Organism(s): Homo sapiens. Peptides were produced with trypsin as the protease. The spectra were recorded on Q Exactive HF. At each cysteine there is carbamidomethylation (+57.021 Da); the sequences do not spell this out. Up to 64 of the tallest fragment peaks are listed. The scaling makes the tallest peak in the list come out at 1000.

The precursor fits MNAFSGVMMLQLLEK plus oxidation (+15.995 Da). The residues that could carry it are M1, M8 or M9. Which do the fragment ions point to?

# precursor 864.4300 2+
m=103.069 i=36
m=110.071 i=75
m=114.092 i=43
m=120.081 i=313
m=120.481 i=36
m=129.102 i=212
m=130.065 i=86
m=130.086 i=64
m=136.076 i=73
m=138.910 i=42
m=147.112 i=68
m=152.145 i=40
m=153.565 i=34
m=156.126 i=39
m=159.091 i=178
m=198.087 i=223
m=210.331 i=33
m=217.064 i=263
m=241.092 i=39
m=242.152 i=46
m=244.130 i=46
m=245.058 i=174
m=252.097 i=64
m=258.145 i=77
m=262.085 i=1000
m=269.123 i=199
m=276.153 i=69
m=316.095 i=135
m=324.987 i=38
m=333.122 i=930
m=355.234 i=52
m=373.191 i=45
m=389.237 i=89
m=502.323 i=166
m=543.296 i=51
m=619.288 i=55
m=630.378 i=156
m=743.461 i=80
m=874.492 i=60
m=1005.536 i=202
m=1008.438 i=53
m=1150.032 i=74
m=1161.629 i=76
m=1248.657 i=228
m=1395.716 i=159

Answer: M1 (M[Oxidation]NAFSGVMMLQLLEK). The modification must be on M1, not on M8, to fit b2 at 262.085, b3 at 333.122 and y11 at 1248.657. With the modification on M1 there is a fit to b2 at 262.085, b3 at 333.122 and y11 at 1248.657; with it on M9 there is not.

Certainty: 99%
Fragment assignments: [(147.112, "y1"), (276.153, "y2"), (389.237, "y3"), (502.323, "y4"), (630.378, "y5"), (743.461, "y6"), (874.492, "y7"), (1005.536, "y8"), (1161.629, "y10"), (1248.657, "y11"), (1395.716, "y12"), (262.085, "b2"), (333.122, "b3"), (129.102, "y1-H2O"), (130.086, "y1-NH3"), (258.145, "y2-H2O"), (198.087, "b2-CH4SO"), (245.058, "b2-NH3"), (269.123, "b3-CH4SO"), (316.095, "b3-NH3"), (355.234, "LQL internal"), (373.191, "MLQ internal"), (120.081, "imm F")]